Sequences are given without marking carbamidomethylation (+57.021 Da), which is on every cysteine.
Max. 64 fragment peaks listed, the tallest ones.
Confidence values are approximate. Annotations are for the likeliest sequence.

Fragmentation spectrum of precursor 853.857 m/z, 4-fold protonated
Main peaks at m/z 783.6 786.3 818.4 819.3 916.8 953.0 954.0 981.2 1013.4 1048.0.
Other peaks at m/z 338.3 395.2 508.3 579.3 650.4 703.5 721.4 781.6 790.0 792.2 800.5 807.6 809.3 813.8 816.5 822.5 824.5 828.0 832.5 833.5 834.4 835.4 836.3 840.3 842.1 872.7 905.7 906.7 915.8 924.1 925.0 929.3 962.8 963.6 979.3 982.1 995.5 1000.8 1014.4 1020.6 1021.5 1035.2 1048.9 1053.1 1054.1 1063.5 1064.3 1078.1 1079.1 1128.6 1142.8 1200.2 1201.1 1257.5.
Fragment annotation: 338.3 y2, 395.2 y3, 508.3 y4 or b5, 579.3 y5, 650.4 y6, 703.5 y7-18, 721.4 y7, 783.6 y15^2, 792.2 y8, 832.5 b8-18, 905.7 y17^2, 924.1 b16^2, 962.8 y18^2, 995.5 b9-18, 1013.4 b9, 1014.4 b9 13C, 1020.6 y19^2, 1078.1 y20^2, 1128.6 b10, 1200.2 y22^2, 1257.5 b11
Putative IDs: {"EPPLADNLYDEDDDDEGEEEEEAAAAAIGYR isolated at M+1": "75%"}
Precursor neutral mass: 3411.399 Da (M+1 peak)

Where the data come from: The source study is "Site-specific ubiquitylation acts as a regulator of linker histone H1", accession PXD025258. The study makes linker histone H1.2 carrying ubiquitin at defined lysines (K17, K64, K206) by click chemistry. It maps the ubiquitin-dependent interactome in HEK 293T lysate by affinity purification-MS and checks the products by intact-mass and peptide MS. The one deposited run is an intact-mass measurement on a micrOTOF II. Sample details: method: intact protein mass, micrOTOF II ESI-TOF. The digestion used trypsin. Spectra were acquired by CID fragmentation. Fragment m/z values are accurate only to about 0.5.